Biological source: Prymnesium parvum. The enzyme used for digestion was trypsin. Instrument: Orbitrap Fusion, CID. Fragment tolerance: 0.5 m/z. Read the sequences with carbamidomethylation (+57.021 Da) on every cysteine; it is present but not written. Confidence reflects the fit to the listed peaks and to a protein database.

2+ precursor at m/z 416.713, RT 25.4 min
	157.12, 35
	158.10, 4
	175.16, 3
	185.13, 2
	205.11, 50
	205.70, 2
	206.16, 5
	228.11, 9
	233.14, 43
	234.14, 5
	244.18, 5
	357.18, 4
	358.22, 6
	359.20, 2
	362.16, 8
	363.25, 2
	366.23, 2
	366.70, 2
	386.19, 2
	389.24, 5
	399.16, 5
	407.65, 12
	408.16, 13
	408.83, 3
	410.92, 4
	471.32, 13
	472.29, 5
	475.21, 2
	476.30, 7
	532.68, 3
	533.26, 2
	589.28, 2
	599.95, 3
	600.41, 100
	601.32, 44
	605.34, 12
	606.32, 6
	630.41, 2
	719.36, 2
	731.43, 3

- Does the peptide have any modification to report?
  None to report.

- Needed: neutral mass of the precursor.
  831.411 Da [(m/z − 1.00728) × 2].

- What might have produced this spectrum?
  * TMEINPK - 0.99

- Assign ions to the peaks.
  {"a(2)": 205.11, "b(2)": 233.14, "y(2)": 244.18, "y(3)": 358.22, "y(3) M+1": 359.20, "b(3)": 362.16, "b(3) M+1": 363.25, "prec-H2O^2": 407.65, "y(4)": 471.32, "y(4) M+1": 472.29, "b(4)": 475.21, "b(5)": 589.28, "y(5)": 600.41, "y(5) M+1": 601.32, "y(6)": 731.43}

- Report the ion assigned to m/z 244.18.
  It is y(2) at m/z 244.18: the last 2 residues (PK), charge 1+.